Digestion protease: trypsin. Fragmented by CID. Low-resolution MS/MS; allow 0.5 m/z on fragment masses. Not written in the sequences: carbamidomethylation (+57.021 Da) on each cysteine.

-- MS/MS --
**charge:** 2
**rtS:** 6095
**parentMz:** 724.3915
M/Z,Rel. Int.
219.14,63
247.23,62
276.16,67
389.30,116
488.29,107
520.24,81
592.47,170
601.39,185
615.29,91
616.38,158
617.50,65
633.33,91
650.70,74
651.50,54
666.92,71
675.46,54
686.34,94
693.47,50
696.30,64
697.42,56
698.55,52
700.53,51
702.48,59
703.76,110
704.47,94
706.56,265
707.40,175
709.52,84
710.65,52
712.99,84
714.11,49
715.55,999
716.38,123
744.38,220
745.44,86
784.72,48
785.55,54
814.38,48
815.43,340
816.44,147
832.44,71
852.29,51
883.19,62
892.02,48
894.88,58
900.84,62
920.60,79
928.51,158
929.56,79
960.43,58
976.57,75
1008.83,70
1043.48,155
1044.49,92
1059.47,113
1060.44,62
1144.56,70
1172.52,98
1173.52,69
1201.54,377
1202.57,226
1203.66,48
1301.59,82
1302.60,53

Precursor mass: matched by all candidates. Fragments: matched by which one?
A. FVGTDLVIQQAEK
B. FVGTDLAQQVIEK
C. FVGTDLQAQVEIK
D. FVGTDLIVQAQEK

B - FVGTDLAQQVIEK. Totals of matched b and y ions: 14 for A, 21 for B, 17 for C and 15 for D.

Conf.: high, 99%
Annotated peaks: parent-H2O++ 715.55 | y11 1201.54 | y7 815.43 | y11 M+1 1202.57 | y6 744.38 | y11++ 601.39 | y11-H2O++ 592.47 | y5 616.38 | y8 928.51 | y9 1043.48 | y7 M+1 816.44 | y3 389.30 | b10 1059.47 | y4 488.29 | b11 1172.52 | b7 704.47 | b7-H2O 686.34 | y9 M+1 1044.49 | b6 633.33 | b6-H2O 615.29 | y6 M+1 745.44 | b12 1301.59 | b5 520.24 | y8 M+1 929.56 | b8 832.44 | b11 M+1 1173.52 | y5 M+1 617.50 | a2 219.14 | b10 M+1 1060.44 | b2 247.23 | b9 960.43 | b12 M+1 1302.60 | b8-H2O 814.38